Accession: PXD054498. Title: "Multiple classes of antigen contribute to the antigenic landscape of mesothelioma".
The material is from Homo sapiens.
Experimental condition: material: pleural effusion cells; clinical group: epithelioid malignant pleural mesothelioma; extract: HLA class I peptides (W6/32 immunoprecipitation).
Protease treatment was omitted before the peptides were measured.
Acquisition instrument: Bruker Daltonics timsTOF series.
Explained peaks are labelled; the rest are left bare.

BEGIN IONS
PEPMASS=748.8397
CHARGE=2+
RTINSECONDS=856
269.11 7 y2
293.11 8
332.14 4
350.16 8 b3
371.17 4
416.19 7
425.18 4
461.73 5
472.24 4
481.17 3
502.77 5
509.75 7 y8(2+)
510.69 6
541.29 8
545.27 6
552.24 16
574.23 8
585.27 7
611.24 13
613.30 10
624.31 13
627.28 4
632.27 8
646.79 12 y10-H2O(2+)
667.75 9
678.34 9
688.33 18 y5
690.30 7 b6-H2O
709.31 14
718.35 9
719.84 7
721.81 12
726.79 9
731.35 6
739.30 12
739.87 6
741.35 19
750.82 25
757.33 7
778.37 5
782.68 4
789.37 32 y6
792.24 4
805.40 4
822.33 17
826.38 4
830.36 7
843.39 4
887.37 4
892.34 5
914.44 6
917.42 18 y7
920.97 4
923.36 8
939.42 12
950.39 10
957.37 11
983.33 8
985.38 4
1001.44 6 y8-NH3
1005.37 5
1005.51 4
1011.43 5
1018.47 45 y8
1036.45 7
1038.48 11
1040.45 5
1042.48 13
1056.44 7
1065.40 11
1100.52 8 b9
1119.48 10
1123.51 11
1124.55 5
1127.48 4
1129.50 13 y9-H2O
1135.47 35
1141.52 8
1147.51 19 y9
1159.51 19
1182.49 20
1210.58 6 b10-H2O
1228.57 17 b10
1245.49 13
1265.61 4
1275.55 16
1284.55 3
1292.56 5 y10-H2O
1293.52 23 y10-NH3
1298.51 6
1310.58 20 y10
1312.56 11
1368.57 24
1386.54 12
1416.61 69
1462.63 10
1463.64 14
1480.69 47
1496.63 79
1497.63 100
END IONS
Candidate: SVYETQTKYQSY (0.99)
PTMs: none | Calculated mass: 1495.6831 Da | Matched intensity: 21% | Protein: Histone-lysine N-methyltransferase NSD3 (NSD3, Q9BZ95) | Taxon: Homo sapiens | Observed mass: 1495.665 Da